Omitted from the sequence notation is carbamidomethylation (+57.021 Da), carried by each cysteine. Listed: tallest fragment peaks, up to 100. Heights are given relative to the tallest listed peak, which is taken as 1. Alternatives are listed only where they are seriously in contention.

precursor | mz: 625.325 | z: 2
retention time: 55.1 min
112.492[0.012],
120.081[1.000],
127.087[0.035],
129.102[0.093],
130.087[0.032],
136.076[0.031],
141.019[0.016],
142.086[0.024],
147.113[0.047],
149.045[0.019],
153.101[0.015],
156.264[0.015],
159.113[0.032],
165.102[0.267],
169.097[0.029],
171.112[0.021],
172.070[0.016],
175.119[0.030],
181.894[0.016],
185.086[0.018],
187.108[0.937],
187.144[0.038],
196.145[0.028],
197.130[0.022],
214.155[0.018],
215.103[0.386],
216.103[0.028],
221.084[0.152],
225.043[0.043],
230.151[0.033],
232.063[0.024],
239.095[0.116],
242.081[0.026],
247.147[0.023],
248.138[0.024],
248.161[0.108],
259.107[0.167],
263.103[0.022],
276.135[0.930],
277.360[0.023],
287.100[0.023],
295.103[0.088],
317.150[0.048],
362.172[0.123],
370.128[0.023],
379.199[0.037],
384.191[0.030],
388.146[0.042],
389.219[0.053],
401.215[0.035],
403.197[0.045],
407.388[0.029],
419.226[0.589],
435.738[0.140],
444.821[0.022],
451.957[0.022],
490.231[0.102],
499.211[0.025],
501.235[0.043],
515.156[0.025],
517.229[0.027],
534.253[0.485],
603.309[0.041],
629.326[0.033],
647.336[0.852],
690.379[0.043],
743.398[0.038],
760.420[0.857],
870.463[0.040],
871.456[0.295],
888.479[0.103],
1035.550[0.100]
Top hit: DVFQILDGNTK (0.99)
Modified residues: none; Calculated monoisotopic mass: 1248.6350 Da; Explained intensity: 81%; Bonds covered: 8 of 10; Source protein: Transmembrane protease serine 12 (TMPRSS12, Q86WS5); Species: Homo sapiens; Precursor neutral mass: 1248.635 Da
Fragment matches: imm F = 120.08 | y1-H2O = 129.10 | y1-NH3 = 130.09 | y1 = 147.11 | GN internal = 172.07 | a2 = 187.11 | b2 = 215.10 | y2-H2O = 230.15 | VF internal = 247.15 | FQ-CO internal = 248.14 | y2 = 248.16 | FQ internal = 276.14 | DGN internal = 287.10 | b3 = 362.17 | DGNT internal = 388.15 | FQI internal = 389.22 | y4-H2O = 401.22 | y4 = 419.23 | y8-H2O²⁺ = 435.74 | b4 = 490.23 | y5-NH3 = 517.23 | y5 = 534.25 | b5 = 603.31 | y6-H2O = 629.33 | y6 = 647.34 | y7-NH3 = 743.40 | y7 = 760.42 | y8-H2O = 870.46 | y8-NH3 = 871.46 | y8 = 888.48 | y9 = 1035.55

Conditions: organism=Homo sapiens. Fragmentation by HCD.